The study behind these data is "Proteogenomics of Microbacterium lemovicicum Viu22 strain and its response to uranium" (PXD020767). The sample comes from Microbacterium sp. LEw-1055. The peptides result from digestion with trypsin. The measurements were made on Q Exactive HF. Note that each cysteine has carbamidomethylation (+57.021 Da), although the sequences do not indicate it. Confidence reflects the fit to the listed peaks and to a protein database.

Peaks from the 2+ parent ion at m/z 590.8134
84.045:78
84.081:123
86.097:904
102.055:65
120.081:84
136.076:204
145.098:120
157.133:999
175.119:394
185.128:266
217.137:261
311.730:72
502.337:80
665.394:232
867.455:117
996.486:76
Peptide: ALESDYTLIR
Confidence: almost certain, 99%
Modifications: none
Formula: C52H85N13O18
Calculated mass: 1179.6136 Da
Error: -1.1 ppm
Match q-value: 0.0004
Precursor neutral mass: 1179.612 Da
Residues the ladder does not order: A1-L2, S4-D5, T7-I9
Annotation:
84.045  imm. E-H2O
86.097  imm. L/I
102.055  imm. E
136.076  imm. Y
157.133  a2
175.119  y1
185.128  b2
502.337  y4
665.394  y5
867.455  y7
996.486  y8